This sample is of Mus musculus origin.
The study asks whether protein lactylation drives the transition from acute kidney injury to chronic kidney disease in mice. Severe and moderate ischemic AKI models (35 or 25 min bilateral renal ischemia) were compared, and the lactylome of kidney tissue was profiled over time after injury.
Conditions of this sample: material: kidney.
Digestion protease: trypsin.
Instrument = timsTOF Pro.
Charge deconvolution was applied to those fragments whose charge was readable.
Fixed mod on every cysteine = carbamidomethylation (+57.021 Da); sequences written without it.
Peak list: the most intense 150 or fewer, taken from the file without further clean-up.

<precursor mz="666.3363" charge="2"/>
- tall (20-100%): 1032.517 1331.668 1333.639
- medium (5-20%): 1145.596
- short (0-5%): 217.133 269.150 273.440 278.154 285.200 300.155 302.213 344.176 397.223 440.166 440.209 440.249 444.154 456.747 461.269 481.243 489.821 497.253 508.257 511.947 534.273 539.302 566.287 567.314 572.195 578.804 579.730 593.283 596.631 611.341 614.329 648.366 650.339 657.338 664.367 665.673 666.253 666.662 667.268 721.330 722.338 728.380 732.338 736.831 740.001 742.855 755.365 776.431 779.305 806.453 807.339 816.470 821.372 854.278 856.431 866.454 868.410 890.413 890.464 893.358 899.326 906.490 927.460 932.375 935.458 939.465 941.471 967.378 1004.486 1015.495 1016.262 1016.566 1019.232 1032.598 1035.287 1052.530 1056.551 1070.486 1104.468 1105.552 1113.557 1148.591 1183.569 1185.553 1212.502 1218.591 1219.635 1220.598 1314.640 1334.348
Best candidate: GEIPK[hydroxyisobutyryl]EQWMK - highly likely, 90%
PTMs: hydroxyisobutyrylation on K5 | Chemical formula: C60H94N14O18S | Monoisotopic mass: 1330.6591 Da | Error: -0.8 ppm | Matched intensity: 59% | Bond coverage: 6 of 9 | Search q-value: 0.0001 | Taxon: Mus musculus
Peak identities: 278.154 [y2 +MK] | 721.330 [y5 +EQW] | 935.458 [y6 +K[hydroxyisobutyryl]] | 1032.517 [y7 +P] | 1145.596 [y8 +I] | 300.155 [b3 +GEI] | 611.341 [b5 +PK[hydroxyisobutyryl]] | 1185.553 [b9] | 593.283 [b9++] | 1015.495 [y7-NH3] | 508.257 [y7-NH3++] | 657.338 [parent-H2O++] | 1331.668 [parent] | 755.365 [PK[hydroxyisobutyryl]EQW internal]